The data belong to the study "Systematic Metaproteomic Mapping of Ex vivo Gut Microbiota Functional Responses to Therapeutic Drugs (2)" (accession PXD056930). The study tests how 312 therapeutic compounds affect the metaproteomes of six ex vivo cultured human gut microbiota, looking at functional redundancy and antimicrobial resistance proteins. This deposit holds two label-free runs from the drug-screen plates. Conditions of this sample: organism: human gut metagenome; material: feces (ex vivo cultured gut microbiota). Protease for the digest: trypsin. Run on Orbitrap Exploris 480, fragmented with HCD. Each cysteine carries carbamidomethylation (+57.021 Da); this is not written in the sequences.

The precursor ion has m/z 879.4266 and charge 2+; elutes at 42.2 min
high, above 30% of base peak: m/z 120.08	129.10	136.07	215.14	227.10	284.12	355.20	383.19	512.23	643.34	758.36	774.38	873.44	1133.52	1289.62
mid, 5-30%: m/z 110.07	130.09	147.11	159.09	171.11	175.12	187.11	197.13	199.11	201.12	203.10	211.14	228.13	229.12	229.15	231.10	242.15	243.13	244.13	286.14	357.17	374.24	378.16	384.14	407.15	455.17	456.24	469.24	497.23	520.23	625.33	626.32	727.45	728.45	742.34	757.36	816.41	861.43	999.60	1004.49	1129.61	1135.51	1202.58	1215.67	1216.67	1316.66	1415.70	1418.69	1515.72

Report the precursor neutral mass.
Evaluating 2 × (m/z − 1.00728) gives 1756.839 Da.

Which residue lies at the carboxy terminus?
Lysine, i.e. K.

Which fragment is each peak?
ion	m/z
y1-H2O	129.10
y1-NH3	130.09
y1	147.11
a2	215.14
b2	243.13
int(PEG)	284.12
int(EGV)	286.14
y3	374.24
int(PEGV)	383.19
int(PGDNI)	497.23
int(PEGVE)	512.23
b6	625.33
y6-NH3	626.32
y6	643.34
y7-NH3	757.36
y14^2	758.36
y7	774.38
y8	873.44
y9	1004.49
y10	1133.52
y12	1289.62
y13	1418.69
y14	1515.72

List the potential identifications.
ELPEGVEMVMPGDNIK (confident, 99%)

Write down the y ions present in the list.
y1, y3, y6, y7, y8, y9, y10, y12, y13 and y14.